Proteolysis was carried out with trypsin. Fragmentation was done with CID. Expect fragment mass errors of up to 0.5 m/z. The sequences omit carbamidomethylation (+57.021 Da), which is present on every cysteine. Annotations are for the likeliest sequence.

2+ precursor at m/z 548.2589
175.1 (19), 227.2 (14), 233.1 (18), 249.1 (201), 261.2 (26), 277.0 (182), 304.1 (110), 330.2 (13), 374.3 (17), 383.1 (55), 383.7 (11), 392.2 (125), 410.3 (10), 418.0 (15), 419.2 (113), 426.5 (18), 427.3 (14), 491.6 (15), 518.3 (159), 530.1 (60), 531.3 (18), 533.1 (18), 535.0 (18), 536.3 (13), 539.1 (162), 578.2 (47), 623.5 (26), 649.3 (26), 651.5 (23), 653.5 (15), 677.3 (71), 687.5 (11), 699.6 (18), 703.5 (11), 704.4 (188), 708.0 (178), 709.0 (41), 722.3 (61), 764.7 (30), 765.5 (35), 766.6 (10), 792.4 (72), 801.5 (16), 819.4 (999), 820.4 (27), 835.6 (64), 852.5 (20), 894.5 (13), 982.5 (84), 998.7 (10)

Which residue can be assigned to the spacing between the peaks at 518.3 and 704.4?
Difference 186.1, in line with tryptophan (W) (residue mass 186.1).

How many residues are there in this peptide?
The peptide is 8 residues long.

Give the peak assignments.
{"175.1": "y1+", "304.1": "y2+", "419.2": "y3+", "518.3": "y4+", "704.4": "y5+", "819.4": "y6+", "982.5": "y7+", "277.0": "b2+", "392.2": "b3+", "578.2": "b4+", "677.3": "b5+", "792.4": "b6+", "249.1": "a2+", "649.3": "a5+", "539.1": "parent-H2O++", "820.4": "y6+ iso1"}

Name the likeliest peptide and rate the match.
IYDWVDER
Match confidence: high, 99%

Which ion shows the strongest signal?
m/z 819.4 represents y6+, namely the last 6 residues (DWVDER), charge 1+.

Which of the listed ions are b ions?
b2, b3, b4, b5 and b6.

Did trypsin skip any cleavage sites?
Count: 0.